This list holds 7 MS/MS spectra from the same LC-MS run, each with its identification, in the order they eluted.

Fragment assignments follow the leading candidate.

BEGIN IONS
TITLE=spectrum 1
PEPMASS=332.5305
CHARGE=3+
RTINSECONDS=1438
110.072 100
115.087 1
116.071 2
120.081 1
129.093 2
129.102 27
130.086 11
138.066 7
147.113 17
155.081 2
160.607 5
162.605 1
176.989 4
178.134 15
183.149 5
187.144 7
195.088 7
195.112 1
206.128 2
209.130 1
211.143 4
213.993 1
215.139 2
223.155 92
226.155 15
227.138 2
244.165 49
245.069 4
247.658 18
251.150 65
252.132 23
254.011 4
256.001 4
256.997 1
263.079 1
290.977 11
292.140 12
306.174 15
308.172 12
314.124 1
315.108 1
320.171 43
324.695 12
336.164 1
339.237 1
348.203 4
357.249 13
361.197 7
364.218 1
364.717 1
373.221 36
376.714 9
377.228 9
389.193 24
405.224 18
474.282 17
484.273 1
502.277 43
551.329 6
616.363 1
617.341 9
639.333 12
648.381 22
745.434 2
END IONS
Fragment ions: 110.07 is immonium H, 223.16 is a2+, 251.15 is b2+, 244.17 is y2+, 502.28 is b5+, 320.17 is b6++, 373.22 is y7++, 129.10 is y1-H2O+, 389.19 is int(PPGH), 252.13 is int(PPG), 648.38 is y6+, 405.22 is int(PGHI), 247.66 is y4++, 474.28 is a5+, 147.11 is y1+, 226.16 is y2-H2O+, 357.25 is y3+, 324.70 is y6++, 292.14 is int(PGH), 639.33 is b6+, 308.17 is int(GHI), 130.09 is y1-NH3+, 376.71 is b7++, 195.09 is int(GH), 551.33 is y5+, 183.15 is int(IP-CO), 348.20 is b3+, 211.14 is int(IP), 227.14 is y2-NH3+, 155.08 is int(PG), 745.43 is y7+, 195.11 is int(PP), 339.24 is y3-H2O+
Possible peptides:
1. HIPPGHIPK | confident, 99%
Order taken from the database: H1-I2

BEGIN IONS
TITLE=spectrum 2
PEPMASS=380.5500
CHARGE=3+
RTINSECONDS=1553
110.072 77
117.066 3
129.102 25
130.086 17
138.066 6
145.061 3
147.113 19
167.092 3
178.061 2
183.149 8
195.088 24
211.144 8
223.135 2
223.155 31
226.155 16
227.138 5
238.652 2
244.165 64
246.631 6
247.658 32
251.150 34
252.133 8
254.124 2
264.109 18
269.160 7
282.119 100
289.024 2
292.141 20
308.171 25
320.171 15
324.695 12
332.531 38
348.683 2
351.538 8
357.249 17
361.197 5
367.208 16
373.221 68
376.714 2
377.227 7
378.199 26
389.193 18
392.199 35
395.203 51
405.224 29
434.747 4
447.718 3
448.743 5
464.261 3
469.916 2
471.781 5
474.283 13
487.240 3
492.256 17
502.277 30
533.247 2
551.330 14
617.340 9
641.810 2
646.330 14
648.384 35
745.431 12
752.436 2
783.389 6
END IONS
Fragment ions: 282.12 is b3+, 110.07 is immonium H, 373.22 is y7++, 244.17 is y2+, 395.20 is b4+, 332.53 is y9+++, 392.20 is b8++, 648.38 is y6+, 251.15 is int(HI), 247.66 is y4++, 223.16 is int(HI-CO), 502.28 is int(PPGHI), 405.22 is int(GHIP), 308.17 is int(GHI), 129.10 is y1-H2O+, 195.09 is int(GH), 292.14 is int(PGH), 147.11 is y1+, 389.19 is int(PPGH), 264.11 is b3-H2O+, 492.26 is b5+, 130.09 is y1-NH3+, 357.25 is y3+, 226.16 is y2-H2O+, 367.21 is a4+, 646.33 is b7+, 551.33 is y5+, 324.70 is y6++, 745.43 is y7+, 351.54 is y10+++, 252.13 is int(PPG), 183.15 is int(IP-CO), 211.14 is int(IP), 246.63 is b5++, 783.39 is b8+, 227.14 is y2-NH3+, 448.74 is b9++, 167.09 is int(GH-CO), 464.26 is a5+, 117.07 is a2+, 145.06 is b2+, 254.12 is a3+
Possible peptides:
1. SGHIPPGHIPK | confident, 99%
Order taken from the database: none

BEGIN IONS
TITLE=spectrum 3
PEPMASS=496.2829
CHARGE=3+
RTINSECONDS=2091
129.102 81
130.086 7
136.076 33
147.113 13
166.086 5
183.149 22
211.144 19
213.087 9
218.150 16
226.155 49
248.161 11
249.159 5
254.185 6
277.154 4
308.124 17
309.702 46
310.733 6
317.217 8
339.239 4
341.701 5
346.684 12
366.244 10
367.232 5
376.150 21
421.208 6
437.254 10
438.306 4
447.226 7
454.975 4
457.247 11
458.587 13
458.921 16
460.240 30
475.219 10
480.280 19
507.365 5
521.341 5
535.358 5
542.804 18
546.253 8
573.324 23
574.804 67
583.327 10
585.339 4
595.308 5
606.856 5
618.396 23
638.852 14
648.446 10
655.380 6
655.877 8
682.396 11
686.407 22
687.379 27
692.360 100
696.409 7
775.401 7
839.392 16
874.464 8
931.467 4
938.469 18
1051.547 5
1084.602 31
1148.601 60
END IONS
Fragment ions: 692.36 is y6+, 129.10 is y1-H2O+, 574.80 is y10++, 1148.60 is y10+, 226.16 is int(PK), 136.08 is immonium Y, 1084.60 is y10-CH4SO+, 687.38 is y12++, 183.15 is a2+, 376.15 is int(PDY), 480.28 is y4+, 211.14 is b2+, 542.80 is y10-CH4SO++, 938.47 is y8+, 839.39 is y7+, 458.92 is y12+++ isotope, 218.15 is y2+, 638.85 is y11++, 147.11 is y1+, 458.59 is y12+++, 346.68 is y6++, 457.25 is int(PIVM[Oxidation]), 682.40 is int(PKPIVM[Oxidation]), 648.45 is b6+, 475.22 is int(PDYV), 213.09 is int(PD), 317.22 is y3+, 655.88 is y12-CH4SO++ isotope, 874.46 is y8-CH4SO+, 546.25 is int(PDYVA), 130.09 is y1-NH3+, 775.40 is y7-CH4SO+, 655.38 is y12-CH4SO++, 1051.55 is y9+, 606.86 is y11-CH4SO++, 595.31 is y5+, 535.36 is int(PKPIV), 438.31 is int(KPIV), 339.24 is b3+
Possible peptides:
1. IPKPIVM[Oxidation]PDYVAK | confident, 99%
Order taken from the database: none

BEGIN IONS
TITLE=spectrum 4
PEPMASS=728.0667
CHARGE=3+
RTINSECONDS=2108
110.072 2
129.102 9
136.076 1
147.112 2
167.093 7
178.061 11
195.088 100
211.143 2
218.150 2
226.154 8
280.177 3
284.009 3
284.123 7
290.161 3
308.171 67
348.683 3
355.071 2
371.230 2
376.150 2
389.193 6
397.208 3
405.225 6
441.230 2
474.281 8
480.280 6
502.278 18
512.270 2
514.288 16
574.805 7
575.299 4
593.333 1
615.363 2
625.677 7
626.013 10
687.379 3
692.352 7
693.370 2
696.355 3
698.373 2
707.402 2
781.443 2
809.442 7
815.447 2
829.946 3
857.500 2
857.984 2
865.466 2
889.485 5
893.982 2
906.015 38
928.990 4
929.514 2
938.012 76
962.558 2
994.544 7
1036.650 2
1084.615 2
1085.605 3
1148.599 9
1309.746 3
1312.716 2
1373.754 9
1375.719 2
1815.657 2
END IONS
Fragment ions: 195.09 is b2+, 938.01 is y17++, 308.17 is b3+, 906.02 is y17-CH4SO++, 502.28 is b5+, 626.01 is y17+++ isotope, 1148.60 is y10+, 1373.75 is y12+, 129.10 is y1-H2O+, 226.15 is int(PK), 474.28 is a5+, 625.68 is y17+++, 692.35 is y6+, 809.44 is b8+, 994.54 is y18++, 167.09 is a2+, 574.81 is y10++, 405.23 is b4+, 389.19 is int(PPGH), 480.28 is y4+, 889.49 is y16++, 1309.75 is y12-CH4SO+, 348.68 is b7++, 290.16 is b3-H2O+, 687.38 is y12++, 696.36 is b7+, 280.18 is a3+, 962.56 is y18-CH4SO++, 110.07 is immonium H, 218.15 is y2+, 147.11 is y1+, 781.44 is a8+, 211.14 is int(IP), 376.15 is int(PDY), 136.08 is immonium Y
Possible peptides:
1. GHIPPGHIPKPIVM[Oxidation]PDYVAK | confident, 99%
Order taken from the database: G1-H2, G6-H7, P9-K10, P11-M14, P15-D16, Y17-V18

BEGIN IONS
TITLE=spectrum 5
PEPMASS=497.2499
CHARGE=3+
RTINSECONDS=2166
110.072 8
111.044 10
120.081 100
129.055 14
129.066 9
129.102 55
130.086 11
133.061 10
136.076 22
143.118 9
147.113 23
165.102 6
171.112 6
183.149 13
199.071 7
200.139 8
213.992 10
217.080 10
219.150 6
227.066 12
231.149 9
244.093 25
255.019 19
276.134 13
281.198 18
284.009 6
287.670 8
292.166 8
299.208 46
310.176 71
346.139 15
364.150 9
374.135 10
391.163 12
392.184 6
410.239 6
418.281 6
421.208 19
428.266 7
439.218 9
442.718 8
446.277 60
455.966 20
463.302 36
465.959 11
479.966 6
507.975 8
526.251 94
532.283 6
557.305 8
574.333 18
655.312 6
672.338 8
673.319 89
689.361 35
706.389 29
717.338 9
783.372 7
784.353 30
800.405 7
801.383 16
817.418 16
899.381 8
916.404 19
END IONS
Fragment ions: 120.08 is immonium F, 526.25 is y4+, 673.32 is y5+, 310.18 is y2+, 446.28 is b4+, 129.10 is y1-H2O+, 299.21 is b3+, 689.36 is b6+, 784.35 is y6-NH3+, 244.09 is int(QD), 147.11 is y1+, 136.08 is immonium Y, 421.21 is y3-H2O+, 916.40 is y7+, 574.33 is b5+, 281.20 is b3-H2O+, 801.38 is y6+, 817.42 is b7+, 346.14 is int(FSE-H2O), 276.13 is int(FQ), 391.16 is int(FQD), 130.09 is y1-NH3+, 217.08 is int(SE), 439.22 is y3+, 364.15 is int(FSE), 143.12 is int(AV-CO), 292.17 is y2-H2O+, 899.38 is y7-NH3+, 557.31 is b5-NH3+, 200.14 is b2+, 672.34 is b6-NH3+, 287.67 is b5++, 199.07 is int(SE-H2O), 783.37 is y6-H2O+, 428.27 is b4-H2O+, 171.11 is int(AV), 418.28 is a4+, 392.18 is y6-H2O++, 655.31 is y5-H2O+
Possible peptides:
1. KAVFQDQFSEYK | confident, 99%
Order taken from the database: K1-A2

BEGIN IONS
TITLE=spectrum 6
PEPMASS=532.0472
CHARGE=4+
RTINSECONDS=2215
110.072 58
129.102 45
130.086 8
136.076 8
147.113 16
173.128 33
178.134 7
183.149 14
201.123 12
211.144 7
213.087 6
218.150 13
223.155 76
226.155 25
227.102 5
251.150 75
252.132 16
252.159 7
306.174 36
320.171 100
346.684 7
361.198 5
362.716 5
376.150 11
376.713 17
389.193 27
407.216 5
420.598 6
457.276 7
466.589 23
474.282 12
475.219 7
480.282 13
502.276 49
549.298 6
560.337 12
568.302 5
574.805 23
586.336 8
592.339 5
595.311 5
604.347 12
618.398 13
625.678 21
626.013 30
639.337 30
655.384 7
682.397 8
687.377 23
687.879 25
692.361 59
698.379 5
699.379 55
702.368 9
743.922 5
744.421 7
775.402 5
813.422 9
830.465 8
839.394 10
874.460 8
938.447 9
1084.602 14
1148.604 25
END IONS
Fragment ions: 320.17 is b6++, 223.16 is a2+, 251.15 is b2+, 692.36 is y6+, 110.07 is immonium H, 502.28 is b5+, 129.10 is y1-H2O+, 639.34 is b6+, 626.01 is y17+++ isotope, 389.19 is int(PPGH), 226.16 is int(PK), 1148.60 is y10+, 687.88 is y12++ isotope, 687.38 is y12++, 574.81 is y10++, 625.68 is y17+++, 376.71 is b7++, 252.13 is int(PPG), 147.11 is y1+, 1084.60 is y10-CH4SO+, 183.15 is int(IP-CO), 480.28 is y4+, 218.15 is y2+, 474.28 is a5+, 201.12 is y2-NH3+, 376.15 is int(PDY), 839.39 is y7+, 130.09 is y1-NH3+, 136.08 is immonium Y, 682.40 is int(PKPIVM[Oxidation]), 744.42 is y13++ isotope, 346.68 is y6++, 655.38 is y12-CH4SO++, 211.14 is int(IP), 475.22 is int(PDYV), 549.30 is b15+++, 213.09 is int(PD), 743.92 is y13++, 775.40 is y7-CH4SO+, 595.31 is y5+
Possible peptides:
1. HIPPGHIPKPIVM[Oxidation]PDYVAK | confident, 99%
Order taken from the database: H1-I2, P3-G5, P8-K9, P10-V12, Y16-V17

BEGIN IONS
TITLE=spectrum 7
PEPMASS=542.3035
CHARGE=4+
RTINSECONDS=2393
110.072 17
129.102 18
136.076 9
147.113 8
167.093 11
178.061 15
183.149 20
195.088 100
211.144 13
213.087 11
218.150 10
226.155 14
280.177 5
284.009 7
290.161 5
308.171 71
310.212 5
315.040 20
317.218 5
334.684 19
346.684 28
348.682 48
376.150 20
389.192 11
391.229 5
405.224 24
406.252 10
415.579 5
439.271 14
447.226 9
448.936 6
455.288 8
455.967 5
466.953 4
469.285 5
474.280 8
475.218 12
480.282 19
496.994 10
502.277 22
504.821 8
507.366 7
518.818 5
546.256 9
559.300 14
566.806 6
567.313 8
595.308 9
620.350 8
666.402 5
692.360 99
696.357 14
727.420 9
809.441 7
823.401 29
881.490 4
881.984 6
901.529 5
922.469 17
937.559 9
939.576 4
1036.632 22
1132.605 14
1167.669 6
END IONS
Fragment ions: 195.09 is b2+, 692.36 is y6+, 308.17 is b3+, 348.68 is b7++, 823.40 is y7+, 346.68 is y6++, 405.22 is b4+, 502.28 is b5+, 376.15 is int(PDY), 183.15 is int(IP-CO), 480.28 is y4+, 129.10 is y1-H2O+, 922.47 is y8+, 110.07 is immonium H, 226.16 is int(PK), 696.36 is b7+, 559.30 is b6+, 1132.61 is y10+, 211.14 is int(IP), 475.22 is int(PDYV), 213.09 is int(PD), 389.19 is int(PPGH), 167.09 is a2+, 218.15 is y2+, 595.31 is y5+, 136.08 is immonium Y, 546.26 is int(PDYVA), 474.28 is a5+, 147.11 is y1+, 620.35 is y17+++, 809.44 is b8+, 881.98 is y16++ isotope, 566.81 is y10++, 310.21 is int(PIV), 290.16 is b3-H2O+, 666.40 is int(PKPIVM), 280.18 is a3+, 317.22 is y3+, 415.58 is b12+++, 881.49 is y16++
Possible peptides:
1. GHIPPGHIPKPIVMPDYVAK | confident, 99%
Order taken from the database: G1-H2, P9-K10, P11-I12

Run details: Sample organism: Homo sapiens. The peptide ions were fragmented by HCD.